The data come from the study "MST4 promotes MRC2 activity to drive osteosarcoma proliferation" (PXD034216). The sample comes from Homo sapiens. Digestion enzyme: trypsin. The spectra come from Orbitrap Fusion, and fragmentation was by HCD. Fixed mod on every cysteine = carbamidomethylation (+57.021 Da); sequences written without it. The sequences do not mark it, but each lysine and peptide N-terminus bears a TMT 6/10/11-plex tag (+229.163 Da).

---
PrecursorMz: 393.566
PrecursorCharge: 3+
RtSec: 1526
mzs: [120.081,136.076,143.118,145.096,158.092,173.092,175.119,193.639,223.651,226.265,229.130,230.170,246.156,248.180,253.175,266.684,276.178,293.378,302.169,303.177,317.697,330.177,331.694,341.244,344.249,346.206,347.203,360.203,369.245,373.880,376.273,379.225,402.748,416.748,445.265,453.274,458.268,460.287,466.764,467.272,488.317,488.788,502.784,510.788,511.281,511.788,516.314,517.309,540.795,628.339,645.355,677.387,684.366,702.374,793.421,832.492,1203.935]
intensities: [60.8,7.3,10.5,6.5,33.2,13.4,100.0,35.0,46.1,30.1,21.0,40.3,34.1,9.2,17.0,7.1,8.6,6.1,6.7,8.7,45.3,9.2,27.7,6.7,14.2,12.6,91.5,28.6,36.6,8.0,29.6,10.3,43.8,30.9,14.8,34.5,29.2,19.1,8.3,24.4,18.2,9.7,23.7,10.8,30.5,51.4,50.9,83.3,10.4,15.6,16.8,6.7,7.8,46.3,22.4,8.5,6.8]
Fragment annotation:
ion	m/z
y1 +R	175.119
y2 +A	246.156
y3 +T	347.203
y4 +L	460.287
y5 +G	517.309
y7 +FE	793.421
b1^2+ +R	193.639
b3^2+ +FE	331.694
b4^2+ +G	360.203
b5 +L	832.492
b5^2+	416.748
b6^2+ +T	467.272
b7^2+ +A	502.784
y1-17	158.092
y2-17	229.130
y3-17	330.177
y6-18	628.339
b2-17	516.314
b3-17	645.355
b4-17	702.374
b6-18^2+	458.268
TA-28 internal	145.096
TA internal	173.092
Imm-F	120.081
cleaved tag	230.170
Best match: RFEGLTAR [99%]
Modified residues: only the fixed ones | Theoretical neutral mass: 1177.6770 Da | Backbone bonds with an ion: 6 of 7 | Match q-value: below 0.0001 | From protein: Serine/threonine-protein kinase 38 (STK38, Q15208) | Position in protein: 447-454 | Measured neutral mass: 1177.676 Da | Order not fixed by the main ion series: F2-E3